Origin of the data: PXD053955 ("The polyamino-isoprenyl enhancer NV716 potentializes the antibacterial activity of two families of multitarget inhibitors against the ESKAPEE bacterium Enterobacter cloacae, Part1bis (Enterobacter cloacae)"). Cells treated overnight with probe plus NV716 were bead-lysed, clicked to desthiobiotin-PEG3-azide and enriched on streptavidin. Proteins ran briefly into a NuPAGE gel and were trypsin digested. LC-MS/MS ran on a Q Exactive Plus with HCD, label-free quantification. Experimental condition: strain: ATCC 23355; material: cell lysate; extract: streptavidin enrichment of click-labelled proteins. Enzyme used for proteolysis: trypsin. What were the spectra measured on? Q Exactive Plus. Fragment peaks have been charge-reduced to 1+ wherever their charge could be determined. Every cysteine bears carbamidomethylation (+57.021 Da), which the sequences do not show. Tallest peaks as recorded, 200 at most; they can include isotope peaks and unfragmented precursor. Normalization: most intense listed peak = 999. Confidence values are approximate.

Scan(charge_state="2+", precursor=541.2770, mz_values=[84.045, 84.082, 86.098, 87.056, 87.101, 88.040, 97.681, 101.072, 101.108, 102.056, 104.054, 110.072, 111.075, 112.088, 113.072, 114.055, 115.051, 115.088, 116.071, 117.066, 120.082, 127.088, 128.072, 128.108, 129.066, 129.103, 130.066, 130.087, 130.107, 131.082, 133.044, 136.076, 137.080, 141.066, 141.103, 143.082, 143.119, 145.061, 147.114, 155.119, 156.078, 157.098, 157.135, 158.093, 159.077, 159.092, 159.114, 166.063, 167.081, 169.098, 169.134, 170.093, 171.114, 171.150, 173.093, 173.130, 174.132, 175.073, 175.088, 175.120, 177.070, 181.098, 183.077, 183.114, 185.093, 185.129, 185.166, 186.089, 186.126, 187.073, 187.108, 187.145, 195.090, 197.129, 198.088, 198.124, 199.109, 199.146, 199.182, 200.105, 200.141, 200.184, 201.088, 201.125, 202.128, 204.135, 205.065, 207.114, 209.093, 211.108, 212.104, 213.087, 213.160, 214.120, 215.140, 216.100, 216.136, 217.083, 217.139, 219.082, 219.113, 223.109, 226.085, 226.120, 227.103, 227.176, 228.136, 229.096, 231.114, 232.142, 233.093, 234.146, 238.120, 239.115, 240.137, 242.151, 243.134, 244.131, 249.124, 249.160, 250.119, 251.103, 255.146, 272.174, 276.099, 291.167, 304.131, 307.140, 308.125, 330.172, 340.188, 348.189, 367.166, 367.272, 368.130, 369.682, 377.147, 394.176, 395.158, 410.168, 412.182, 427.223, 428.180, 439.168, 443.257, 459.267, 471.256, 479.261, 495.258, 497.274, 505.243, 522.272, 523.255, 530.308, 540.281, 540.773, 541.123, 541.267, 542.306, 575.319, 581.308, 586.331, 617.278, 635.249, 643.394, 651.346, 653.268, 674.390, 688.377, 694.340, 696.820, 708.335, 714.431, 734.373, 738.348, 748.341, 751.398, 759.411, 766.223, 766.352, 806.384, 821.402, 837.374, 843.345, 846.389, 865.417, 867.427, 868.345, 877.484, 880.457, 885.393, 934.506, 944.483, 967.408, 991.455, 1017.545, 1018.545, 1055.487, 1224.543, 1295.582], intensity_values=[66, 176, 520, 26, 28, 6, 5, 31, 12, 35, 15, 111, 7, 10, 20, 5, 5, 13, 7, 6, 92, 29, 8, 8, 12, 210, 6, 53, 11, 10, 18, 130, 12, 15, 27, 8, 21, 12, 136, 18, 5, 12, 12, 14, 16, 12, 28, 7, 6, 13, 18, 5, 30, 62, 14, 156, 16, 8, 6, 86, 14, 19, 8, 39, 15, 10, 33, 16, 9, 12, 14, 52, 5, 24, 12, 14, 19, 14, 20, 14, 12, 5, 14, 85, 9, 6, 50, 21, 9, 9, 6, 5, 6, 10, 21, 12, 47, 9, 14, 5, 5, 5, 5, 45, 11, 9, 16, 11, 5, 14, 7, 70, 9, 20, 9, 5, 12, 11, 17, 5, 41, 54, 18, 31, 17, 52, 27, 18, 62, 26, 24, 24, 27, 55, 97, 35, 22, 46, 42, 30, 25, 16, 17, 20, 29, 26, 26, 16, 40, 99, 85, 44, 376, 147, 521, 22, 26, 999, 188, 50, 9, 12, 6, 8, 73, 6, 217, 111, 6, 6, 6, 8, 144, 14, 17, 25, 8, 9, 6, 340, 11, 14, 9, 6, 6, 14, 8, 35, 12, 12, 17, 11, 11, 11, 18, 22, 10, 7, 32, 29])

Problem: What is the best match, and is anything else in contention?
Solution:
* M(+15.99)GYAIAAAAAR, 99%

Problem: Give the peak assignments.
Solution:
ion	m/z
L/I immonium	86.098
L/I immonium isotope	87.101
M immonium	104.054
R-NH3 immonium	112.088
Y immonium	136.076
Y immonium isotope	137.080
b2-CH4SO	141.066
y1-NH3	158.093
y1	175.120
a2	177.070
b2	205.065
AAA internal	214.120
b3-CH4SO	304.131
b3	368.130
b4	439.168
y5	459.267
y6	530.308
y7	643.394
y8	714.431

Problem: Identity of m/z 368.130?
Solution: mz=368.130; ion=b3; description=the first 3 residues (MGY), charge 1+